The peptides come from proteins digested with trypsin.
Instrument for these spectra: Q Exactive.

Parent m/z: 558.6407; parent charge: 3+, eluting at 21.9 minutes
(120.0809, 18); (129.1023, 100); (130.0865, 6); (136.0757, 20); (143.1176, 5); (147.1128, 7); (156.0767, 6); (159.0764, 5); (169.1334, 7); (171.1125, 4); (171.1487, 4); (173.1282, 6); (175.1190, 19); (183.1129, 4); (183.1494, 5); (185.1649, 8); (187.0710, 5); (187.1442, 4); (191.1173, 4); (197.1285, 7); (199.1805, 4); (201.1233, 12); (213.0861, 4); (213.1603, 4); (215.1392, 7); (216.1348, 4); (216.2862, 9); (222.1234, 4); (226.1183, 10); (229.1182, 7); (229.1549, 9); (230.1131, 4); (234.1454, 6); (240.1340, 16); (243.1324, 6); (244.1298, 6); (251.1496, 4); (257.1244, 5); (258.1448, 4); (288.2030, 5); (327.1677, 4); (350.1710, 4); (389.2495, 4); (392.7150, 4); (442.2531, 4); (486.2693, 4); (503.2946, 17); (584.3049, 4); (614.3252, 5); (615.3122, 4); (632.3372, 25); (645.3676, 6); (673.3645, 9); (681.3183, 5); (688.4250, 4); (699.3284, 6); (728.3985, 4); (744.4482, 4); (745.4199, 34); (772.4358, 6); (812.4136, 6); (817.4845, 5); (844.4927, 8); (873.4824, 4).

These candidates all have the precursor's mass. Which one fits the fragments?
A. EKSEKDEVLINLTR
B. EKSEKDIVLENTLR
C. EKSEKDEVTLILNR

Pick B, EKSEKDIVLENTLR. The matched b and y ions number 4 for A, 8 for B and 2 for C.

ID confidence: 99%
Assigned peaks: 745.4199 is y6 | 632.3372 is y5 | 175.1190 is y1 | 503.2946 is y4 | 240.1340 is b2-H2O | 844.4927 is y7 | 699.3284 is b6-H2O | 812.4136 is b7-H2O | 614.3252 is y5-H2O | 288.2030 is y2 | 486.2693 is y4-NH3 | 728.3985 is y6-NH3 | 258.1448 is b2 | 350.1710 is b6-H2O++ | 615.3122 is y5-NH3 | 584.3049 is b5-H2O | 327.1677 is b3-H2O | 389.2495 is y3